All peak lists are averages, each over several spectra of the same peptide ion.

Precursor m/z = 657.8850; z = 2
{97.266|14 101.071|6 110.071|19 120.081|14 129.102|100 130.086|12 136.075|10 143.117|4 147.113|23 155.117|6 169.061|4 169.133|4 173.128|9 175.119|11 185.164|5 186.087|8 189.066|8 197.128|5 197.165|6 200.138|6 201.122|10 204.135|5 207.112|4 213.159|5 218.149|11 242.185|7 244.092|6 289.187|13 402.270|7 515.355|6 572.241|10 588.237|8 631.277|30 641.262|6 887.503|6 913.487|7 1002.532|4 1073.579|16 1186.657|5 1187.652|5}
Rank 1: KLADSGLN[+0.9840]IIAAK
Estimated probability: 99%
Molecular formula: C58H103N15O19
Monoisotopic mass: 1313.7555 Da
Intensity explained: 54%
Backbone bonds with an ion: 9 of 12
Taxon: Escherichia coli
Stretches of unproven order: S5-N8
Fragment ions: y(1)-H2O = 129.102, y(1)-NH3 = 130.086, y(1) = 147.113, y(2)-H2O = 200.138, y(2)-NH3 = 201.122, y(2) = 218.149, b(2) = 242.185, y(3) = 289.187, y(4) = 402.270, y(5) = 515.355, y(9) = 887.503, b(9) = 913.487, y(10) = 1002.532, y(11) = 1073.579, y(12) = 1186.657, y(12) 13C = 1187.652

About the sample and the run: Organism of origin: Escherichia coli. Fragmentation by HCD.